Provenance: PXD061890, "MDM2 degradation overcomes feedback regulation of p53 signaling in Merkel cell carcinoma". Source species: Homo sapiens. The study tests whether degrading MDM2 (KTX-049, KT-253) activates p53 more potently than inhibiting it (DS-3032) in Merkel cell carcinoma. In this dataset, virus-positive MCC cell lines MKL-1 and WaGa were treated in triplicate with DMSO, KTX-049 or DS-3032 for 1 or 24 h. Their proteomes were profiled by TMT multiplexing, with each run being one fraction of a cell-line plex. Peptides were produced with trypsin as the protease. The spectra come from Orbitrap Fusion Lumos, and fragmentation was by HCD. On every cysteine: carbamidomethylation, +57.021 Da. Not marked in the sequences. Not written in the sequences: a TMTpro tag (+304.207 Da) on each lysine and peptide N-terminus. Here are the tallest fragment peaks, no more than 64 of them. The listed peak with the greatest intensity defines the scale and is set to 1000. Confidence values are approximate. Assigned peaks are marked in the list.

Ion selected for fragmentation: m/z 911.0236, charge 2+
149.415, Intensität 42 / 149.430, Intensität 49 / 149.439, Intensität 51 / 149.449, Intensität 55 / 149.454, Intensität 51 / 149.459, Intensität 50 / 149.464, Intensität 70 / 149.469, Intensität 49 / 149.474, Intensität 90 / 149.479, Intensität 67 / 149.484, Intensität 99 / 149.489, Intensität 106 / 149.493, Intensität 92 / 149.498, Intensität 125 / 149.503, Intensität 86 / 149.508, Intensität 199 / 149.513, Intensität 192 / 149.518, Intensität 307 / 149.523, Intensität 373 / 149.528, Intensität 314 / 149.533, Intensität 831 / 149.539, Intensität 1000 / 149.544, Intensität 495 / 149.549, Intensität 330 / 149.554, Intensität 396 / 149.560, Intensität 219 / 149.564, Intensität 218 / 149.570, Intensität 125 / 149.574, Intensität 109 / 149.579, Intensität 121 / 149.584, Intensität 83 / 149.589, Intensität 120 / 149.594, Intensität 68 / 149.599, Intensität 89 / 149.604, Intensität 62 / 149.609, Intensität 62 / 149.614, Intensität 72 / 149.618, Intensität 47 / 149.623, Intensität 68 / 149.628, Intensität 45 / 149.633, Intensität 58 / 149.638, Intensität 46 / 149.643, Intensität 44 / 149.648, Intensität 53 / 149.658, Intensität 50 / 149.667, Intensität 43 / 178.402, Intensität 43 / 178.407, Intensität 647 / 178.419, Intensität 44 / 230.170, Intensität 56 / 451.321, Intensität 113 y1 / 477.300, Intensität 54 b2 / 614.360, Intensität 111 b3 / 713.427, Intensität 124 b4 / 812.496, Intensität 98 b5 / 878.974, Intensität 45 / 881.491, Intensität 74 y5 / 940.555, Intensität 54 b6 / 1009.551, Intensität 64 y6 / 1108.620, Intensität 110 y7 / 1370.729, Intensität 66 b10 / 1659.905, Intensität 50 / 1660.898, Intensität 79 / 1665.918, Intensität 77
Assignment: ATHVVQSEVDK - 90%
Molecular formula: C67[13C]14H135N17[15N]4O25
Error: +2.1 ppm
Backbone bonds with an ion: 6 of 10
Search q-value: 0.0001
Stretches of unproven order: A1-T2, S7-D10